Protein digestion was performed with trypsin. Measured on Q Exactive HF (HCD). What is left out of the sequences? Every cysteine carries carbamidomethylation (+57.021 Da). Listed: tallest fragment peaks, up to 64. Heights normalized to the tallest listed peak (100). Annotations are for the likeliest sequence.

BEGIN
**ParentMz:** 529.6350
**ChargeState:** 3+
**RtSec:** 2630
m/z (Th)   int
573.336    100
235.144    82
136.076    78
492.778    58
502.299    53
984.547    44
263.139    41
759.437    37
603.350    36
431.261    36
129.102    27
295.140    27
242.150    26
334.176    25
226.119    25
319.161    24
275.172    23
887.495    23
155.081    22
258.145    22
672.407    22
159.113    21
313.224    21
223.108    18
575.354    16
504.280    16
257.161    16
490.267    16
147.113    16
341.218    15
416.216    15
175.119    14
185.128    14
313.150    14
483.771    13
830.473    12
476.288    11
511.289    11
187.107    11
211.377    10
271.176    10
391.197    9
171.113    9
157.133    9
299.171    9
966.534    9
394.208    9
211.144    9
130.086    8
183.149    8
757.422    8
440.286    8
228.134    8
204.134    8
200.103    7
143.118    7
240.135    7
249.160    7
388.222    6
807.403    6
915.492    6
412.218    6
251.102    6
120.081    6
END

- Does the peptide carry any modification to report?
  No, there is none to report.

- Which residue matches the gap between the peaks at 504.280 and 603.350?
  The gap amounts to 99.070; the matching residue is valine (V) at residue mass 99.068.

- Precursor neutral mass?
  Subtract 1.00728 from the m/z and multiply the result by 3: 1585.883 Da.

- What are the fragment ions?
  129.102 (y1-H2O), 130.086 (y1-NH3), 136.076 (Y immonium), 143.118 (int(VA-CO)), 147.113 (y1), 155.081 (int(PG)), 157.133 (int(AL-CO)), 159.113 (int(SV-CO)), 171.113 (int(VA)), 185.128 (int(AL)), 187.107 (int(SV)), 200.103 (int(AAG)), 226.119 (int(PGA)), 228.134 (int(VQ)), 235.144 (a2), 242.150 (int(ALG)), 257.161 (y2-H2O), 258.145 (y2-NH3), 263.139 (b2), 275.172 (y2), 299.171 (int(VAAG)), 313.150 (int(PGAS)), 334.176 (b3), 341.218 (int(VALG)), 412.218 (int(PGASV)), 431.261 (y4), 476.288 (a5), 483.771 (y11-H2O^2), 492.778 (y11^2), 502.299 (y5), 504.280 (b5), 573.336 (y6), 575.354 (a6), 603.350 (b6), 672.407 (y7), 757.422 (b8), 759.437 (y8), 830.473 (y9), 887.495 (y10), 915.492 (b10), 966.534 (y11-H2O), 984.547 (y11)

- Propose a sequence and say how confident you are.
  1) YVALGVPGASVAAGVQK | 99%

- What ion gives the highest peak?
  m/z 573.336 represents y6, namely the last 6 residues (AAGVQK), charge 1+.